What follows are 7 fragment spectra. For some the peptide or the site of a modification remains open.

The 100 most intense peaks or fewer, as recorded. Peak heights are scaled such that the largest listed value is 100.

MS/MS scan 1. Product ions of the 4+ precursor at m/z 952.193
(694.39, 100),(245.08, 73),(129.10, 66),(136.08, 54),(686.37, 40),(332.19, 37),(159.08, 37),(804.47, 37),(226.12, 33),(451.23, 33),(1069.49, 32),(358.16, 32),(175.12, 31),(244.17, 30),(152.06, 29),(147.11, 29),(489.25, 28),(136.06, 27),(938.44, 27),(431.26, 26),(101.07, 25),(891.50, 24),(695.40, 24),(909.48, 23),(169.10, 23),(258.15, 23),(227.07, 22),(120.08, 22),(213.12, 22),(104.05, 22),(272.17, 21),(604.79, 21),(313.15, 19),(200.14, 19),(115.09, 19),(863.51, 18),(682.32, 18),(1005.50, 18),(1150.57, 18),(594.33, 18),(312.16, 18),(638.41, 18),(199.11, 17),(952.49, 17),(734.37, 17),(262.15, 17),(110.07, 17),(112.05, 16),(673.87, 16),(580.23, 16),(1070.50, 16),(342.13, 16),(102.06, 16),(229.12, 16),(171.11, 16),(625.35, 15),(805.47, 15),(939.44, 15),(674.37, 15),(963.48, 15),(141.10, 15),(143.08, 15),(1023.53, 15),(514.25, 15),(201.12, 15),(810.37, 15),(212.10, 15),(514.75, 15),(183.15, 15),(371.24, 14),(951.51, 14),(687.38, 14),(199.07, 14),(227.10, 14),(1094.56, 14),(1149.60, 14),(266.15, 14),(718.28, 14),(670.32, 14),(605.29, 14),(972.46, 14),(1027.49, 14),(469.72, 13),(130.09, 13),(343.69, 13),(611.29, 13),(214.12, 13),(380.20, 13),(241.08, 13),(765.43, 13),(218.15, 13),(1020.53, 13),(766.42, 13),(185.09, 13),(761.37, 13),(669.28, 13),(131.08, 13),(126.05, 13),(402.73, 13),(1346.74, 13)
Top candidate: none found

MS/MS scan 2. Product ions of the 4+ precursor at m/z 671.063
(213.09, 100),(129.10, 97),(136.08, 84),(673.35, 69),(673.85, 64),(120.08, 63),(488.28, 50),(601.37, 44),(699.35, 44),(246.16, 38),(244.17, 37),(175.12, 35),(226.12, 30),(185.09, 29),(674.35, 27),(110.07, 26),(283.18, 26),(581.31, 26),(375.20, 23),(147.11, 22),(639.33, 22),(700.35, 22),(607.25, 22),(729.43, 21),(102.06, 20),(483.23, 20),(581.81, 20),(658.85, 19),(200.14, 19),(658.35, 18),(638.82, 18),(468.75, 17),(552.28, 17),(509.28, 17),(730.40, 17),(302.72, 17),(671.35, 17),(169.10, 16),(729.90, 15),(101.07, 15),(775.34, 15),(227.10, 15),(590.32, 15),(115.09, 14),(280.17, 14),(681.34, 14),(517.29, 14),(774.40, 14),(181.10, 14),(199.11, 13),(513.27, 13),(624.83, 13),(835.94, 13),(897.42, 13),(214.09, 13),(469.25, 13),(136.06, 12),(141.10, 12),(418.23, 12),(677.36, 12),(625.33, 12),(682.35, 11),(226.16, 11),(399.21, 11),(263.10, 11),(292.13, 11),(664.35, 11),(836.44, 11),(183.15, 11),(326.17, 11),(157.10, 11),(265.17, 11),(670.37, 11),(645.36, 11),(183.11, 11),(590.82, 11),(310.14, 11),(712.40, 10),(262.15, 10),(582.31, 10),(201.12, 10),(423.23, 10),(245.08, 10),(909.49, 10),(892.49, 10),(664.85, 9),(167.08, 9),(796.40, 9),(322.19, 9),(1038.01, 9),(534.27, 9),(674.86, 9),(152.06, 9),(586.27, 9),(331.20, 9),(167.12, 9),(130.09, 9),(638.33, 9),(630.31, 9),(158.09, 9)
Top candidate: KAT(+79.97)PEPAIGDDKDTEMKEQVSSPK (prob. 99%)
Modified residues: phosphorylation on T3
Intensity explained: 22%
Peak identities:
* 147.11 = y1
* 244.17 = y2
* 331.20 = y3
* 418.23 = y4
* 517.29 = y5
* 645.36 = y6
* 774.40 = y7
* 897.42 = y16(2+)
* 1038.01 = y19(2+)
* 200.14 = b2
* 607.25 = b5
* 775.34 = b7
* 129.10 = y1-H2O
* 130.09 = y1-NH3
* 226.16 = y2-H2O
* 157.10 = y3-H2O(2+)
* 183.11 = b2-NH3
* 283.18 = b3-H3PO4
* 509.28 = b5-H3PO4
* 677.36 = b7-H3PO4
* 101.07 = imm(Q)
* 102.06 = imm(E)

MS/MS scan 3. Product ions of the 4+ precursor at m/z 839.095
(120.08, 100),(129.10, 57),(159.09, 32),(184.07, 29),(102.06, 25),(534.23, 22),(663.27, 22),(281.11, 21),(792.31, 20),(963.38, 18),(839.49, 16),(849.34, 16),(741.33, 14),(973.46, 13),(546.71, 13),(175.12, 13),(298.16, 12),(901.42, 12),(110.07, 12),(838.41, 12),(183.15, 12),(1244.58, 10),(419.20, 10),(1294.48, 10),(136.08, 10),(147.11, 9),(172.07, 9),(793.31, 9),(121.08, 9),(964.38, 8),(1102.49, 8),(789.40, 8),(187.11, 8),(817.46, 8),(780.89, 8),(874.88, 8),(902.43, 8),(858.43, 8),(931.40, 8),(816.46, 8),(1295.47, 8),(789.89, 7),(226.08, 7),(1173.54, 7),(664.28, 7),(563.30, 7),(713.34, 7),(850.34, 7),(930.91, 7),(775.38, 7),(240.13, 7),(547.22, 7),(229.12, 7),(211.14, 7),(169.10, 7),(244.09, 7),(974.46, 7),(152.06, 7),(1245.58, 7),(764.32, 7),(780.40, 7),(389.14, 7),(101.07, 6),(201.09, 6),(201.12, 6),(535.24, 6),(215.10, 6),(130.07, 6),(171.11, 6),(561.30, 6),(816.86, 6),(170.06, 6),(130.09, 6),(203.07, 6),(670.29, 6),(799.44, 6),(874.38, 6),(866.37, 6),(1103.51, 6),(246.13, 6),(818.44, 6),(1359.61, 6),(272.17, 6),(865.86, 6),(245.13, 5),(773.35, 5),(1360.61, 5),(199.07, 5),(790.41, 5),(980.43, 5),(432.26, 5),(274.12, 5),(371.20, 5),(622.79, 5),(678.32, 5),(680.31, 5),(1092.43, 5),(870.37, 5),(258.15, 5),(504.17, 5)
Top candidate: no peptide assigned

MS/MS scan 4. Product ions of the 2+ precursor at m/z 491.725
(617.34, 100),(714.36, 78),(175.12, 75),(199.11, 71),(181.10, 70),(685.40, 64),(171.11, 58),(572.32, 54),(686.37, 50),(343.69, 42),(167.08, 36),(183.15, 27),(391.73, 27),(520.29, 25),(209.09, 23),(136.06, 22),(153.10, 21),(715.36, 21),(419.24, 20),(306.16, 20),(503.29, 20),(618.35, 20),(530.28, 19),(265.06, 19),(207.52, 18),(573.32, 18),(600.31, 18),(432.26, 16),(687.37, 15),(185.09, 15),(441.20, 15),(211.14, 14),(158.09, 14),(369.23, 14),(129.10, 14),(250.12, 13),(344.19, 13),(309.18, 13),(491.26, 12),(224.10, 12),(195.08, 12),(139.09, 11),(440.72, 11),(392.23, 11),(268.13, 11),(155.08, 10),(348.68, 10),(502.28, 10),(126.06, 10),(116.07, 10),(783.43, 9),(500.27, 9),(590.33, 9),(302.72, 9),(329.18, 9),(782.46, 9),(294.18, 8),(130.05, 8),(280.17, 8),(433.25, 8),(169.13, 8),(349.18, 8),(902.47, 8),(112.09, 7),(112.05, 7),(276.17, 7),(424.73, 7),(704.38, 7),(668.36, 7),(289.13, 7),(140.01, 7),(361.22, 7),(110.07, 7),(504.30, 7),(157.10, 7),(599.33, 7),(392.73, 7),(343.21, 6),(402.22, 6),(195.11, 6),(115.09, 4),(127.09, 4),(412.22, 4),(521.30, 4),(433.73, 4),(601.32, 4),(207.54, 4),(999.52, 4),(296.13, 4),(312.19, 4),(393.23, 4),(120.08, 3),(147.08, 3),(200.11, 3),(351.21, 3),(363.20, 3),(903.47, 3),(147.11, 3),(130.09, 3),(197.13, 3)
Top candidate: TPS(+79.97)PTLMR (prob. 99%)
Modified residues: phosphorylation on S3
Intensity explained: 45%
Peak identities:
* 175.12 = y1
* 306.16 = y2
* 419.24 = y3
* 520.29 = y4
* 617.34 = y5
* 309.18 = y5(2+)
* 441.20 = y7(2+)
* 199.11 = b2
* 158.09 = y1-NH3
* 289.13 = y2-NH3
* 402.22 = y3-NH3
* 502.28 = y4-H2O
* 599.33 = y5-H2O
* 600.31 = y5-NH3
* 686.37 = y6-H3PO4
* 343.69 = y6-H3PO4(2+)
* 181.10 = b2-H2O
* 268.13 = b3-H3PO4
* 171.11 = a2
* 265.06 = internal-PS(+79.97)
* 294.18 = internal-PTL-H2O
* 312.19 = internal-PTL
* 112.09 = imm(R-NH3)
* 200.11 = b2 iso1
* 344.19 = y6-H3PO4(2+) iso1
* 521.30 = y4 iso1
* 601.32 = y5-NH3 iso1
* 618.35 = y5 iso1
* 687.37 = y6-H3PO4 iso1

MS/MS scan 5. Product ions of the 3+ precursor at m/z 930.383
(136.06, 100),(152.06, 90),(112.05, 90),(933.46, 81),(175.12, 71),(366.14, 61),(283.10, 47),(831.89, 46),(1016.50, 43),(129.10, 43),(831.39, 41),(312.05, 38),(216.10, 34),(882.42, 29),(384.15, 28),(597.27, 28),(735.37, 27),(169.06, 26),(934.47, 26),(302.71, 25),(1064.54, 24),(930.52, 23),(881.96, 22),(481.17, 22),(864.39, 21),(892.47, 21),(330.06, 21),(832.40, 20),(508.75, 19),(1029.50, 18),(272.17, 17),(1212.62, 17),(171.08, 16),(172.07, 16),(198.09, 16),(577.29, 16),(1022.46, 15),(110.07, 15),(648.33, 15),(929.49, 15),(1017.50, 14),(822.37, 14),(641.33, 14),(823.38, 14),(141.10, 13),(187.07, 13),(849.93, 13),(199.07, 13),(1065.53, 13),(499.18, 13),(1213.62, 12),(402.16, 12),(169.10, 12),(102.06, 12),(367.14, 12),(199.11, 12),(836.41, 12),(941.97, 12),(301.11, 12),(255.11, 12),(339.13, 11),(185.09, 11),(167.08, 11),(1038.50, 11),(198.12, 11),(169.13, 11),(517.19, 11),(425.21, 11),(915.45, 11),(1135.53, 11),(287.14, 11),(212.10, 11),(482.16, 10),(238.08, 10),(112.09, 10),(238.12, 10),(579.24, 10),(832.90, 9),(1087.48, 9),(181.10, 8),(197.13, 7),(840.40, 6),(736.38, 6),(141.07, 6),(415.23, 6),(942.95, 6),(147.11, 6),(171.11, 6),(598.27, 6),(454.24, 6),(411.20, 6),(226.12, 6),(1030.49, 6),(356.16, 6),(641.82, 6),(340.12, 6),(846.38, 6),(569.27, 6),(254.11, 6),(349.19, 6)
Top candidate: no peptide assigned

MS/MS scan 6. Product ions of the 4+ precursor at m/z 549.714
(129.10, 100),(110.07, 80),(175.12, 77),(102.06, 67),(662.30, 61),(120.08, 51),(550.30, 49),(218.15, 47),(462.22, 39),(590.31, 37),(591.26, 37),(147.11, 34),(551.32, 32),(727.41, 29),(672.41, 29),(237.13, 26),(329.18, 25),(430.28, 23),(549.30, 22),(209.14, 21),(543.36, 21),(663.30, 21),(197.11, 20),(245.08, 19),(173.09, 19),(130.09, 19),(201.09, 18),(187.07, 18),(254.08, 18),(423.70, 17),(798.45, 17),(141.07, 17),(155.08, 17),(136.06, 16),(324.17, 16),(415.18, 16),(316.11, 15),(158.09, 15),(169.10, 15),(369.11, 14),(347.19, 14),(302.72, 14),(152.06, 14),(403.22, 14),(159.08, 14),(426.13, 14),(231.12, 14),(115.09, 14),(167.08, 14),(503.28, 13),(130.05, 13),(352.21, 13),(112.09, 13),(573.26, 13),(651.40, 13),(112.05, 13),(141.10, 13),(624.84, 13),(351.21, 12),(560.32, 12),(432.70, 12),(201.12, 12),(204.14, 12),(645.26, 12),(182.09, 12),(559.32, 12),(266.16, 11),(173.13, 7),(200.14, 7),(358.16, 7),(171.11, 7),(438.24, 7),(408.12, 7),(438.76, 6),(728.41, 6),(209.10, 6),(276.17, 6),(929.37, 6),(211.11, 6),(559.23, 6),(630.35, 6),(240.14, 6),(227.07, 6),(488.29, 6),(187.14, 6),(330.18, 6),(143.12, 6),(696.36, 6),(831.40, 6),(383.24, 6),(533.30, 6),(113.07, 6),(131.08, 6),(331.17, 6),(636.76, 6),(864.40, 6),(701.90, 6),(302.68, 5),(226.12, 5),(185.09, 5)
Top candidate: no peptide assigned

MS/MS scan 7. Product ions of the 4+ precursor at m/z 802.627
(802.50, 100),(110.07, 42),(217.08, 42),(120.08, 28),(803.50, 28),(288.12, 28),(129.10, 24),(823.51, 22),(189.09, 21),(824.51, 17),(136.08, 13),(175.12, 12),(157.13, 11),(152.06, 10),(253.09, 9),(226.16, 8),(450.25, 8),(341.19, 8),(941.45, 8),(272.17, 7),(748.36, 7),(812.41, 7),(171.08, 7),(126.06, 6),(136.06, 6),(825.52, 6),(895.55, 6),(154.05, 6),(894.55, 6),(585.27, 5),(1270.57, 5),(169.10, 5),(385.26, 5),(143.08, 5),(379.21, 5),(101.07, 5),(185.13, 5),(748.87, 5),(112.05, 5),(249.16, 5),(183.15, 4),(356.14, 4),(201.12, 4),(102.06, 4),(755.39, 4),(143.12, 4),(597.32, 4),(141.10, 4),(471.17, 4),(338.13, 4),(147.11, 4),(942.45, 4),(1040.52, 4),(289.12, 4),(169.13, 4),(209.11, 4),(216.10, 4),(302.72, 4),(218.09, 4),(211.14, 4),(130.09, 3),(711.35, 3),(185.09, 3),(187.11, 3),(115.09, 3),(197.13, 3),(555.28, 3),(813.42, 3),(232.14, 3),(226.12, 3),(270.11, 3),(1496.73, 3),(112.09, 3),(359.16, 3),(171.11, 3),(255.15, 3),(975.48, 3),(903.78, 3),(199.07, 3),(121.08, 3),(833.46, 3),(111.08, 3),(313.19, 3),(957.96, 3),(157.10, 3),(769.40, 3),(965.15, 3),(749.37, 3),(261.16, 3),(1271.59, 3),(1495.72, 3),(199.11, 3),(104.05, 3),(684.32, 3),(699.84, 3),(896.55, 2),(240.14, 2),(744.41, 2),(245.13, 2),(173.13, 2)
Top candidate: no confident match

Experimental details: Material from Neurospora crassa was analysed. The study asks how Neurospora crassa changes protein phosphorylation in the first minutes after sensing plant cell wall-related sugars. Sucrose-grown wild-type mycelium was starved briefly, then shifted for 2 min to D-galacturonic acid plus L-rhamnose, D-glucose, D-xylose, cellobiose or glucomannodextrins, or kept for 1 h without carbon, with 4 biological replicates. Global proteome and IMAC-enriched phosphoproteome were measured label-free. Acquisition instrument: Q Exactive.